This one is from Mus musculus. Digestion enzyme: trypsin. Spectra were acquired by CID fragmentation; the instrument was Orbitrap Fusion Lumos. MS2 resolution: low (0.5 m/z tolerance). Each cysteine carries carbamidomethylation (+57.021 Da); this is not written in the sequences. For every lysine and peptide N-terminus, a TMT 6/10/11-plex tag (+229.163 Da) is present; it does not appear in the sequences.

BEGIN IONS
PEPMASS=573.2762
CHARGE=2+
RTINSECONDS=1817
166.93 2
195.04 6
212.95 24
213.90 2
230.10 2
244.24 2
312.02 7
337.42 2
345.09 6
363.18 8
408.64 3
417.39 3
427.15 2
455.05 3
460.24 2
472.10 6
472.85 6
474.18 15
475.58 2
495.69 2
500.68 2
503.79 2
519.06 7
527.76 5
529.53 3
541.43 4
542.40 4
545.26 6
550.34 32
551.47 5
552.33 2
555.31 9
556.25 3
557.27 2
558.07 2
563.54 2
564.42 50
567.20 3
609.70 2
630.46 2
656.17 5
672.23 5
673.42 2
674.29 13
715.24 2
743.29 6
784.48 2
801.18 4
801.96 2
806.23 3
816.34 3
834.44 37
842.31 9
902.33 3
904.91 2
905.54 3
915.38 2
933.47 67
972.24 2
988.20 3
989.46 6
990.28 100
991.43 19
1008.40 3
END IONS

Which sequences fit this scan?
DEVTCVGH
Confidence: almost certain, 99%

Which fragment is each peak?
212.95: y2 | 312.02: y3 | 472.10: y4 | 672.23: y6 | 801.18: y7 | 345.09: b1 | 474.18: b2 | 674.29: b4 | 834.44: b5 | 933.47: b6 | 990.28: b7 | 195.04: y2-H2O | 555.31: b3-H2O | 656.17: b4-H2O | 816.34: b5-H2O | 915.38: b6-H2O | 545.26: a3 | 564.42: parent-H2O²⁺ | 556.25: b3-H2O iso1 | 673.42: y6 iso1 | 991.43: b7 iso1

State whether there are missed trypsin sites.
No.

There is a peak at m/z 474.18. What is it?
m/z 474.18 represents b2, namely the first 2 residues (DE), charge 1+.

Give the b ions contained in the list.
b1, b2, b4, b5, b6 and b7.